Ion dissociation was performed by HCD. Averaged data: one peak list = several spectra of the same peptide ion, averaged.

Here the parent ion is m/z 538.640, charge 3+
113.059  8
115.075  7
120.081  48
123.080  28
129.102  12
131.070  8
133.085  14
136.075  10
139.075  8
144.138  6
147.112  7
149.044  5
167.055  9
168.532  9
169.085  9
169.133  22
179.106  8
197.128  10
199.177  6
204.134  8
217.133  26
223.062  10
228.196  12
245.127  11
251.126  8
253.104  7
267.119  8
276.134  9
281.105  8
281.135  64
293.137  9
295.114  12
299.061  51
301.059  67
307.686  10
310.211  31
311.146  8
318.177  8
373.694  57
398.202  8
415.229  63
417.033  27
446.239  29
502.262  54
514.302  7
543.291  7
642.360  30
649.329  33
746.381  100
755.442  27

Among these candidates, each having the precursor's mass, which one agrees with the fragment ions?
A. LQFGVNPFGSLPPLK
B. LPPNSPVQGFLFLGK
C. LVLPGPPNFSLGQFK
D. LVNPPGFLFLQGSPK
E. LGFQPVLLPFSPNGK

Option: E; peptide: LGFQPVLLPFSPNGK.

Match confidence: very strong
Assignments: 120.081 = immonium F, 129.102 = y1-H2O, 147.112 = y1, 169.133 = internal-PV-CO, 197.128 = internal-PV, 204.134 = y2, 217.133 = internal-PF-CO, 245.127 = internal-PF, 276.134 = internal-FQ, 310.211 = internal-PVL, 318.177 = b3, 373.694 = y7²⁺, 398.202 = y4-NH3, 415.229 = y4, 446.239 = b4, 502.262 = y5, 543.291 = b5, 642.360 = b6, 649.329 = y6, 746.381 = y7, 755.442 = b7